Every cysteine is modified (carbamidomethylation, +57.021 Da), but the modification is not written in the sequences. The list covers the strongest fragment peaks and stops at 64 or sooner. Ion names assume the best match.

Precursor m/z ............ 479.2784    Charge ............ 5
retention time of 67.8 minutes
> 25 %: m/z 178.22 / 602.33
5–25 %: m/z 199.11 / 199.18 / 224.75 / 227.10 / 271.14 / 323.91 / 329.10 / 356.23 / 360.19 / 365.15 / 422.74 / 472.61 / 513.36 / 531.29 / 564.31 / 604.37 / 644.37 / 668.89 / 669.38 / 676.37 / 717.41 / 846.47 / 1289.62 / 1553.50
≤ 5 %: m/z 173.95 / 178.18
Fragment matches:
m/z 604.37: y9++
m/z 668.89: y10++
m/z 717.41: y11++
m/z 846.47: b8
Top candidate: GISTKPVYIPEVELNHK[GG]LIK
Certainty: 45%
Alternatives: GISTKPVYIPEVELNHKLIK[GG] [15%]

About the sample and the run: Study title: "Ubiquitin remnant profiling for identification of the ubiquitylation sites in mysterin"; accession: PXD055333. This sample is of Homo sapiens origin. Experimental condition: strain: HEK293T; material: cells; extract: K-ε-GG ubiquitin remnant peptide enrichment. The sample was digested using trypsin. For these measurements the instrument was Orbitrap Fusion Lumos and fragmentation was done by HCD.